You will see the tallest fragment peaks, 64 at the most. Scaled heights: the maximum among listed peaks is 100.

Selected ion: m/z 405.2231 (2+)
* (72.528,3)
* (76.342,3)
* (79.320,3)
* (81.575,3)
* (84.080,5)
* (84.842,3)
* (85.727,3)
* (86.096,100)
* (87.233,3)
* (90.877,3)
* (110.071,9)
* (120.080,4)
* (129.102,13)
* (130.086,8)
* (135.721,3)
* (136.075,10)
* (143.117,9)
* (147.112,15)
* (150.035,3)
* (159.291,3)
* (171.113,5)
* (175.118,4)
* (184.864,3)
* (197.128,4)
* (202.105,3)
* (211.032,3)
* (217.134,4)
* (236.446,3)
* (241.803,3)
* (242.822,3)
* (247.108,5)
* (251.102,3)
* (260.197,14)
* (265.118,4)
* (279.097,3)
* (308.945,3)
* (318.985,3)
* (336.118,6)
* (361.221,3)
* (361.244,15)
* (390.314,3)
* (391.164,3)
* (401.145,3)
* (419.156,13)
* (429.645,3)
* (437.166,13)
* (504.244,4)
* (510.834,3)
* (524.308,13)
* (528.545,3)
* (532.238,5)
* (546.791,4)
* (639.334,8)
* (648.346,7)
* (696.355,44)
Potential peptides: {"LGDYTLK": "firm, 99%"}
Monoisotopic mass: 808.4331 Da
Precursor error: -1.8 ppm
Matched intensity: 70%
Backbone bonds with an ion: 6 of 6
Precursor neutral mass: 808.432 Da
Order taken from the database: none
Interpreted peaks:
y1: 147.11
y2: 260.20
y3: 361.24
y4: 524.31
y5: 639.33
y6: 696.36
b2: 171.11
y1-H2O: 129.10
y1-NH3: 130.09
b5-H2O: 532.24
a2: 143.12
YT-H2O internal: 247.11
DY-CO internal: 251.10
YT internal: 265.12
DY internal: 279.10
GDY internal: 336.12
GDYT internal: 437.17
imm. K-NH3: 84.08
imm. L/I: 86.10
imm. Y: 136.08

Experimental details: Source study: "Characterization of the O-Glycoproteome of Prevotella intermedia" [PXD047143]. Sample organism: Prevotella intermedia ATCC 25611 = DSM 20706. Conditions of this sample: strain: ATCC 25611. The proteins underwent trypsin digestion. Which instrument? Orbitrap Fusion Lumos.